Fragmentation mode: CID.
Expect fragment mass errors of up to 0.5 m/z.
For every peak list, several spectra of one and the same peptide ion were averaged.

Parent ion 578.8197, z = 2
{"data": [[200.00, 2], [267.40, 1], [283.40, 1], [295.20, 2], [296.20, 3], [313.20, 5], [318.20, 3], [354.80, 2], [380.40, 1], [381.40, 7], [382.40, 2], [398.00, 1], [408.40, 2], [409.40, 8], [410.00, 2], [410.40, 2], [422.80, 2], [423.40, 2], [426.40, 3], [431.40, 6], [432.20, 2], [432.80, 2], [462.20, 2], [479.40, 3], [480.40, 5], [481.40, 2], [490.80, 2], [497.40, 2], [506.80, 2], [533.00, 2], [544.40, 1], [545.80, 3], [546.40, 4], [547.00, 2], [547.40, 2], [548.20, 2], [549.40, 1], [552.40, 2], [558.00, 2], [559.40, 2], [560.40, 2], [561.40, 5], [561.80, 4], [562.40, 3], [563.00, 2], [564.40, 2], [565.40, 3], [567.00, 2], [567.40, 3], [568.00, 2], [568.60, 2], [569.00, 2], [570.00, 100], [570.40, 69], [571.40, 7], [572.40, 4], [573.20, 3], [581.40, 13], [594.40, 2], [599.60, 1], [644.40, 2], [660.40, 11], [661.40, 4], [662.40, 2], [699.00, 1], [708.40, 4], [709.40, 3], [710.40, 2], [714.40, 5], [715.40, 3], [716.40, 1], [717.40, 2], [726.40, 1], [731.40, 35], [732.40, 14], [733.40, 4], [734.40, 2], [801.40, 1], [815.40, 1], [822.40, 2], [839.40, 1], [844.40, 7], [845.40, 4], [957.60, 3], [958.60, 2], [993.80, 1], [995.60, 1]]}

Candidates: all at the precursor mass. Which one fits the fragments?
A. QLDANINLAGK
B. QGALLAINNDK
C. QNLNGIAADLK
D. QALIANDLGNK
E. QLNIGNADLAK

The answer is QALIANDLGNK, option D. Looking at matched b and y ions, we get 0 for A, 0 for B, 1 for C, 15 for D and 1 for E.

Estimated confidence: 0.99
Marked peaks: 570.00 precursor-H2O++; 731.40 y_7; 732.40 y_7 M+1; 660.40 y_6; 409.40 b_4-NH3; 844.40 y_8; 431.40 y_4; 480.40 b_5-NH3; 313.20 b_3; 714.40 y_7-NH3; 845.40 y_8 M+1; 661.40 y_6 M+1; 708.40 b_7-H2O; 546.40 y_5; 957.60 y_9; 318.20 y_3; 426.40 b_4; 296.20 b_3-NH3; 715.40 y_7-NH3 M+1; 422.80 y_8++; 958.60 y_9 M+1; 432.20 y_4 M+1; 481.40 b_5-NH3 M+1